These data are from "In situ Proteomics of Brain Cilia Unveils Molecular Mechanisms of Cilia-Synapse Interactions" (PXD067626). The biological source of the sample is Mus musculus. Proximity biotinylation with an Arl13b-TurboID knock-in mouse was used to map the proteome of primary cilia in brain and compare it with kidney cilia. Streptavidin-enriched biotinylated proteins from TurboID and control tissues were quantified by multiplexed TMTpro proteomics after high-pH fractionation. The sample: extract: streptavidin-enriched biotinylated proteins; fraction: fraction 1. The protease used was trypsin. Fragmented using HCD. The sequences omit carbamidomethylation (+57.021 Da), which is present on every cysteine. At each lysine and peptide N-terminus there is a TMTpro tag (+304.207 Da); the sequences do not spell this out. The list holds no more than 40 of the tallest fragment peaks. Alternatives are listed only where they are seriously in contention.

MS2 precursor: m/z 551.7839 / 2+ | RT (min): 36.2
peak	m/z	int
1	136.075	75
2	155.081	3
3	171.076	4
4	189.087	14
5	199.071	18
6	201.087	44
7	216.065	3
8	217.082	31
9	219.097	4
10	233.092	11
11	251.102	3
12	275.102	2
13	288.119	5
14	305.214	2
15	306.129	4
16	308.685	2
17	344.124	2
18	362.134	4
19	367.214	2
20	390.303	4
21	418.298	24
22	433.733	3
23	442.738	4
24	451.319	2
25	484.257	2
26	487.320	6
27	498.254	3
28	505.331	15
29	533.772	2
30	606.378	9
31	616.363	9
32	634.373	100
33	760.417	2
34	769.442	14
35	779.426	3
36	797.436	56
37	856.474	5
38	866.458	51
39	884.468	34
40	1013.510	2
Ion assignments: y2 +EA (219.097), y3 +S (306.129), b1 +I (418.298), b2 +S (505.331), b3 +E (634.373), b4 +Y (797.436), b5 +S (884.468), b6 +E (1013.510), y2-18 (201.087), y3-18 (288.119), b2-18 (487.320), b3-18 (616.363), b4-18 (779.426), b5-18 (866.458), a1 (390.303), a3 (606.378), a4 (769.442), a5 (856.474), internal-SE-28 (189.087), internal-SE-18 (199.071), internal-SE (217.082), internal-YS-18 (233.092), internal-YS (251.102), immonium Y (136.075), tag ion (305.214)
Possible peptides:
  ISEYSEA, 99%
Modifications: only the fixed ones | Chemical formula: C42[13C]7H76N8[15N]2O18 | Theoretical neutral mass: 1101.5515 Da | Precursor mass error: +1.6 ppm | Explained intensity: 93% | Species: Mus musculus | Precursor neutral mass: 1101.553 Da | Peptide ends: one end was not made by the enzyme | Residues the ladder does not order: none